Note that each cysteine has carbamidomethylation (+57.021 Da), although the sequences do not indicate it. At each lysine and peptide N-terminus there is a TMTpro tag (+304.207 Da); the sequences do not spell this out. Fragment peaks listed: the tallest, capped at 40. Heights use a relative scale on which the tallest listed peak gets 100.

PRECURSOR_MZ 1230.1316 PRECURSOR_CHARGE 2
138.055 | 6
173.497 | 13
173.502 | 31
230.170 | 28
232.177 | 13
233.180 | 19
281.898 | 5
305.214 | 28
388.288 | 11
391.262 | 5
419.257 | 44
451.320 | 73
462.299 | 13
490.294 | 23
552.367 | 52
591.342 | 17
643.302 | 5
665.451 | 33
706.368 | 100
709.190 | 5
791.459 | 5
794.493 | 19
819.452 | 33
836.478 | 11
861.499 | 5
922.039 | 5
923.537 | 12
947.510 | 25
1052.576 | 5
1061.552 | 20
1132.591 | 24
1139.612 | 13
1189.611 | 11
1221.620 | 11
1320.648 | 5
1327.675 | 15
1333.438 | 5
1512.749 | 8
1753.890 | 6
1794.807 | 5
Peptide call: NATDLQNAGMSEEELTK
P(correct): 99%
Modified residues: only the fixed ones; Calculated mass: 2458.2507 Da; Backbone bonds with an ion: 16 of 16; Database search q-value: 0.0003; Precursor neutral mass: 2458.249 Da; Order not shown by the fragments: none
Matched peaks:
tag ion	305.214
a1	391.262
b1	419.257
y1	451.320
a2	462.299
b2	490.294
y2	552.367
b3	591.342
y3	665.451
b4	706.368
a5	791.459
y4	794.493
b5	819.452
y5	923.537
b6	947.510
y6	1052.576
b7	1061.552
b8	1132.591
y7	1139.612
b9	1189.611
prec-NH3 2+	1221.620
b10	1320.648
y9	1327.675
y11	1512.749
y13	1753.890
b14	1794.807

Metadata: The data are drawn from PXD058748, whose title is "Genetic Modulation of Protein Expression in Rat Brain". Species: Rattus norvegicus. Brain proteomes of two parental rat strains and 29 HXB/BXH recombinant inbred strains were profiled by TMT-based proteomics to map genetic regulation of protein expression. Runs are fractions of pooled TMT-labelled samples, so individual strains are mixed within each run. Protease used: trypsin. The fragmentation method was HCD, and the measurements were made on Orbitrap Fusion.